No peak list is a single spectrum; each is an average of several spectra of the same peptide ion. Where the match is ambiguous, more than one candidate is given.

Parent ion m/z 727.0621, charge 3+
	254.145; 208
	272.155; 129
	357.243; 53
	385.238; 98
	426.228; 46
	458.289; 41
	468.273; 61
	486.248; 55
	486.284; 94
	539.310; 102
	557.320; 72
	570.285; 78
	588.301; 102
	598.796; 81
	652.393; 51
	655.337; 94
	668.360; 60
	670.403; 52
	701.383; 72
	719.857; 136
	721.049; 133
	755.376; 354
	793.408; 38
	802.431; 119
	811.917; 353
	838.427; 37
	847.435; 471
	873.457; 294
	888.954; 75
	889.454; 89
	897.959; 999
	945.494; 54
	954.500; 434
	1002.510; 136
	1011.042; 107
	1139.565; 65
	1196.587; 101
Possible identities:
* GTLLTALAELGHEATINEAVR - 0.99
Modified residues: none | Calculated mass: 2178.1644 Da
Matched peaks:
- 254.145: b3-H2O
- 272.155: b3
- 357.243: a4
- 385.238: b4
- 458.289: a5
- 468.273: b5-H2O
- 486.284: b5
- 539.310: b6-H2O
- 557.320: b6
- 570.285: y10 2+
- 588.301: y5
- 598.796: y11 2+
- 652.393: b7-H2O
- 655.337: y12 2+
- 670.403: b7
- 701.383: y6
- 719.857: y13 2+
- 721.049: precursor-H2O 3+
- 755.376: y14 2+
- 802.431: y7
- 811.917: y15 2+
- 838.427: y16-H2O 2+
- 847.435: y16 2+
- 888.954: y17-H2O 2+
- 889.454: y17-H2O 2+ iso1
- 897.959: y17 2+
- 945.494: y18-H2O 2+
- 954.500: y18 2+
- 1002.510: y9
- 1011.042: y19 2+
- 1139.565: y10
- 1196.587: y11

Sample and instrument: The sample was taken from Zea mays. The spectra were recorded with CID fragmentation.